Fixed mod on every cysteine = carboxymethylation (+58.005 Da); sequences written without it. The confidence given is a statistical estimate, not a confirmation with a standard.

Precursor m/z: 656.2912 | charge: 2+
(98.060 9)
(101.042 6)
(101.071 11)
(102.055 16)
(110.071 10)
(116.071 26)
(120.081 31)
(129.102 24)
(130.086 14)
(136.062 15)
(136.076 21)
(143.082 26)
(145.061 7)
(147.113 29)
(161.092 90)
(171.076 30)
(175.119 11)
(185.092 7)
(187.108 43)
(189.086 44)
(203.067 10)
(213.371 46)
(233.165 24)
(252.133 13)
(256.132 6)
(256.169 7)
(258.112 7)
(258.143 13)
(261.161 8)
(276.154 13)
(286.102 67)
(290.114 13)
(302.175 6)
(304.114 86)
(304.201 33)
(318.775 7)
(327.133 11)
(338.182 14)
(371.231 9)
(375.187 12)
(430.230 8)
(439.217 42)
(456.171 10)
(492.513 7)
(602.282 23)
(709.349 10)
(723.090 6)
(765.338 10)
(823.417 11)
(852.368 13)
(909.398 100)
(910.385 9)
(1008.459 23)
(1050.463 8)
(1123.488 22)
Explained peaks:
909.398	y7
161.092	a2
304.114	b3
286.102	b3-H2O
189.086	b2
439.217	y3
171.076	b2-H2O
147.113	y1
129.102	y1-H2O
602.282	y4
1008.459	y8
1123.488	y9
136.076	immonium Y
102.055	immonium E
130.086	y1-NH3
276.154	y2
852.368	y6
258.143	y2-H2O
327.133	internal YY
456.171	internal YYE
765.338	y5
203.067	internal SD
145.061	internal GS
Putative peptide: TSDVGSYYYEK 99%
Formula: C59H82N12O22
Theoretical neutral mass: 1310.5667 Da
Share of listed intensity explained: 61%
Bond coverage: 9 of 10
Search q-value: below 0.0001
Protein match: Microtubule associated protein 1B (MAP1B, F6RH40)
Location: 1769-1779
Precursor neutral mass: 1310.568 Da

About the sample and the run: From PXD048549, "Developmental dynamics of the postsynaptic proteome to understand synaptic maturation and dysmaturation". Organisms in this study: Callithrix jacchus and Mus musculus. Sample conditions: health: normal; time: adult; extract: postsynaptic density fraction. Proteolytic enzyme: trypsin. Spectra from Q Exactive HF-X, fragmentation method HCD.